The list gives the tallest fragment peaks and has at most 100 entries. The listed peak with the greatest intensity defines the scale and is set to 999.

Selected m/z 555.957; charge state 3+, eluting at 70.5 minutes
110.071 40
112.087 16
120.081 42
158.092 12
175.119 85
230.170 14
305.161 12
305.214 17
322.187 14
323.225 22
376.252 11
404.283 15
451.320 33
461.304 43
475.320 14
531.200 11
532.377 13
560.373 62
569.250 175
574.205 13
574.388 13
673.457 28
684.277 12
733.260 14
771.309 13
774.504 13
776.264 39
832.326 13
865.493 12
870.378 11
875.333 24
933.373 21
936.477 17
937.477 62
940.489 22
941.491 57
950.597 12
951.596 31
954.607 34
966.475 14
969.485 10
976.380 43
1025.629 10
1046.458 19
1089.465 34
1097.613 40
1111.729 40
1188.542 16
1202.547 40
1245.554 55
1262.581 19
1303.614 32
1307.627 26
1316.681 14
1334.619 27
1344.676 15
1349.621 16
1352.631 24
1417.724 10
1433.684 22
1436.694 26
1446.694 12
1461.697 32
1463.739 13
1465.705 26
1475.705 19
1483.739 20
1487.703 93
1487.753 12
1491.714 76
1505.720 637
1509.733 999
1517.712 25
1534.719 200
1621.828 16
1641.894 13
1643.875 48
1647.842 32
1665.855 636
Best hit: unidentified

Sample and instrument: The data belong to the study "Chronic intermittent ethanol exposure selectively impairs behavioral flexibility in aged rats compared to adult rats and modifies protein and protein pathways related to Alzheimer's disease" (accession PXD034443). The sample analysed here came from Rattus norvegicus. Sample details: material: hippocampus; time: aged (70 weeks old at start); tmt mix: ethanol gavage and water gavage rats; fraction: 8. Proteolysis was carried out with trypsin. Source instrument: Q Exactive HF.